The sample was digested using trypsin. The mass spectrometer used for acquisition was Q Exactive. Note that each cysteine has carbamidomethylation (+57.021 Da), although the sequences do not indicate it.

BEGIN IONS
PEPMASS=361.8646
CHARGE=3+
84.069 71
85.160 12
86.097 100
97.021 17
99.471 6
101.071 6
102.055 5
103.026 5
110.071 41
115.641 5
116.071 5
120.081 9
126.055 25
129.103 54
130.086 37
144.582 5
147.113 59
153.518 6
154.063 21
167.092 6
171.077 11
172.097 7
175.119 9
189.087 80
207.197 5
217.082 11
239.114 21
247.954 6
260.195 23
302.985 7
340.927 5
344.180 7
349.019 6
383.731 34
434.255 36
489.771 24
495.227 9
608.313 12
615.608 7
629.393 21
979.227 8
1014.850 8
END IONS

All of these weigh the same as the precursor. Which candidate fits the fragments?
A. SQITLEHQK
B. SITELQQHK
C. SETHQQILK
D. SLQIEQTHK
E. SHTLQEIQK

It's C: SETHQQILK.

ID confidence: confident, 99%
Ion assignments:
86.097: imm. L/I
101.071: imm. Q
102.055: imm. E
110.071: imm. H
129.103: y1-H2O
130.086: y1-NH3
147.113: y1
189.087: a2
217.082: b2
239.114: int TH
260.195: y2
383.731: y6(2+)
434.255: y7(2+)
489.771: y8-H2O(2+)
495.227: int THQQ
629.393: y5